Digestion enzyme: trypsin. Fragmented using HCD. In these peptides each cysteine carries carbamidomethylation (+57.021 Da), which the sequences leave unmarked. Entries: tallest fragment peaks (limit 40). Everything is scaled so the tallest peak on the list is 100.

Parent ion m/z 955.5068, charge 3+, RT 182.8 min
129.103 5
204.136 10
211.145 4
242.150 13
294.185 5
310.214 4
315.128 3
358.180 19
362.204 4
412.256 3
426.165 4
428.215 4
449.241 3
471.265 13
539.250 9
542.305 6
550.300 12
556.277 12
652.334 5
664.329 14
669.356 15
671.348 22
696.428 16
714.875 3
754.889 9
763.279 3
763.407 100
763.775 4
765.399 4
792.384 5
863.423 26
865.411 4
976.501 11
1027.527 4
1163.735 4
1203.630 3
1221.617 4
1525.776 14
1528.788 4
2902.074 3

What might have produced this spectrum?
IQENALPLM(ox)LAEPPQNLIAQSQSGTGK
Conf.: near certain
Next best: none

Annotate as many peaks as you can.
y2 +GK: 204.136
y4 +GT: 362.204
y5 +S: 449.241
y7 +SQ: 664.329
y8 +Q: 792.384
y9 +A: 863.423
y10 +I: 976.501
y12 +NL: 1203.630
y14^2 +PQ: 714.875
y15 +P: 1525.776
y15^2: 763.407
b2 +IQ: 242.150
b5 +ENA: 556.277
b6 +L: 669.356
y1-18: 129.103
y15-17^2: 754.889
b5-17: 539.250
b6-17: 652.334
internal LP: 211.145
internal ENA: 315.128
internal PLM(ox): 358.180
internal NLIA: 412.256
internal ENAL: 428.215
internal LPLM(ox): 471.265
internal PLM(ox)LA: 542.305
internal PPQNL: 550.300
internal PLM(ox)LAE: 671.348

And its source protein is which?
ATP-dependent RNA helicase DDX19B (DDX19B, Q9UMR2), residues 118 to 144.

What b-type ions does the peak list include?
b2, b5 and b6.

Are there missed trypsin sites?
The peptide contains none.